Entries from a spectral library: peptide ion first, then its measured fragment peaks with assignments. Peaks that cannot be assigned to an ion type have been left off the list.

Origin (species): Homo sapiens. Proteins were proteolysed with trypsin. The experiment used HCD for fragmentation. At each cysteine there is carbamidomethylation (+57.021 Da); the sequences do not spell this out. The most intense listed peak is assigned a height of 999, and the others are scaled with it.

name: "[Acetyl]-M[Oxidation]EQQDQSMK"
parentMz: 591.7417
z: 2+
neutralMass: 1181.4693
mz: [129.102, 130.086, 147.113, 162.058, 190.053, 240.097, 244.092, 255.096, 257.124, 258.108, 260.143, 278.153, 319.095, 365.185, 368.156, 372.149, 383.155, 386.166, 423.691, 447.157, 475.232, 476.216, 488.213, 488.705, 493.243, 559.742, 575.212, 608.272, 626.243, 718.311, 719.300, 736.327, 846.370, 847.360, 864.386, 975.420, 976.408, 993.430]
intensity: [66, 60, 151, 132, 999, 237, 40, 64, 12, 104, 10, 100, 62, 224, 71, 24, 51, 22, 42, 20, 24, 100, 13, 15, 185, 155, 21, 281, 17, 62, 161, 333, 43, 151, 195, 180, 137, 734]
ion: ["y1-H2O", "y1-NH3", "y1", "a1", "b1", "internal EQ-H2O", "internal QD", "b2-CH4SO", "internal QQ", "internal EQ", "y2-H2O", "y2", "b2", "y3", "internal EQQ-H2O", "internal QQD", "b3-CH4SO", "internal EQQ", "y7-H2O^2+", "b3", "y4-H2O", "y4-NH3", "y8-H2O^2+", "y8-NH3^2+", "y4", "precursor-CH4SO^2+", "b4", "y5", "b5-CH4SO", "y6-H2O", "y6-NH3", "y6", "y7-H2O", "y7-NH3", "y7", "y8-H2O", "y8-NH3", "y8"]
Estimated confidence: high

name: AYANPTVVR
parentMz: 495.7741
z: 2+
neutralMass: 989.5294
mz: [136.076, 158.093, 171.114, 175.120, 181.098, 186.089, 199.109, 201.123, 207.114, 212.105, 235.109, 257.162, 274.190, 280.167, 286.183, 298.178, 306.146, 349.152, 373.258, 397.246, 456.298, 457.282, 474.306, 553.351, 571.360, 668.378, 685.403, 738.428, 739.415, 756.440]
intensity: [823, 18, 25, 185, 18, 72, 27, 13, 999, 21, 426, 15, 82, 28, 51, 26, 108, 17, 82, 14, 15, 13, 106, 74, 998, 23, 404, 19, 26, 737]
ion: ["imm(Y)", "y1-NH3", "internal PT-CO", "y1", "internal PT-H2O", "internal AN", "internal PT", "internal TV", "a2", "internal NP", "b2", "y2-NH3", "y2", "internal PTV-H2O", "y5^2+", "internal PTV", "b3", "internal YAN", "y3", "internal PTVV", "y4-H2O", "y4-NH3", "y4", "y5-H2O", "y5", "y6-NH3", "y6", "y7-H2O", "y7-NH3", "y7"]
Estimated confidence: high

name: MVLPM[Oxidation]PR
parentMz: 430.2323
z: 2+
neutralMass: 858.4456
mz: [175.120, 183.150, 203.122, 211.145, 226.636, 231.117, 245.097, 255.147, 258.635, 272.173, 315.177, 344.202, 355.210, 419.209, 452.264, 499.238, 516.263, 565.349, 629.347, 664.418, 728.418]
intensity: [36, 12, 999, 10, 30, 419, 35, 105, 117, 141, 17, 30, 31, 41, 742, 16, 692, 593, 312, 124, 72]
ion: ["y1", "internal LP-CO", "a2", "internal LP", "y4-CH4SO^2+", "b2", "internal PM[Oxidation]", "y2-NH3", "y4^2+", "y2", "y5^2+", "b3", "y3-CH4SO", "y3", "y4-CH4SO", "y4-NH3", "y4", "y5-CH4SO", "y5", "y6-CH4SO", "y6"]
Estimated confidence: high